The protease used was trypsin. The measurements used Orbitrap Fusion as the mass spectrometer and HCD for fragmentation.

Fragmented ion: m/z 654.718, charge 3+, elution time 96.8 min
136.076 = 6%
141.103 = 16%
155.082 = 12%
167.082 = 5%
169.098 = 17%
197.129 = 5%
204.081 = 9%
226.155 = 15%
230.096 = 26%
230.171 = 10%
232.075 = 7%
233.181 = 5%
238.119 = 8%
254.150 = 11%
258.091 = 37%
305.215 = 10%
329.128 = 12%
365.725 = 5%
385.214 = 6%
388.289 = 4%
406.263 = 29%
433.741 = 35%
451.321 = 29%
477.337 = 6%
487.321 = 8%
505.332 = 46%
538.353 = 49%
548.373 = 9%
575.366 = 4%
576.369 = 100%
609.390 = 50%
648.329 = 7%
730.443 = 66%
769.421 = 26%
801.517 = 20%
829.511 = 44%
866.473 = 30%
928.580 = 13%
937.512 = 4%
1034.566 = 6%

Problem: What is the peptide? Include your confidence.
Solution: (tmtpro)-TVAPGVVPAPC(cam)ASK(tmtpro)
P(correct): 0.99

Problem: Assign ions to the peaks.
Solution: b3 (576.369) | b5 (730.443) | y3 (609.390) | y2 (538.353) | b2 (505.332) | b6 (829.511) | int. PC(cam) (258.091) | y5 2+ (433.741) | y5 (866.473) | b1 (406.263) | y1 (451.321) | int. PC(cam)-CO (230.096) | y4 (769.421) | a6 (801.517) | int. AP (169.098) | int. AP-CO (141.103) | b7 (928.580) | int. PG (155.082) | int. APC(cam) (329.128) | int. PGV (254.150) | whole tag (305.215) | int. C(cam)A-CO (204.081) | a3 (548.373) | b2-H2O (487.321) | int. C(cam)A (232.075) | a2 (477.337) | y4 2+ (385.214) | y7 (1034.566) | int. VP (197.129) | y6 (937.512)

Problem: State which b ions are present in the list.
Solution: b1, b2, b3, b5, b6 and b7.

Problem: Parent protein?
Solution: Copine-7 (Cpne7, H1UBN0), residues 8 to 21 (other genes whose proteins hold it: 1).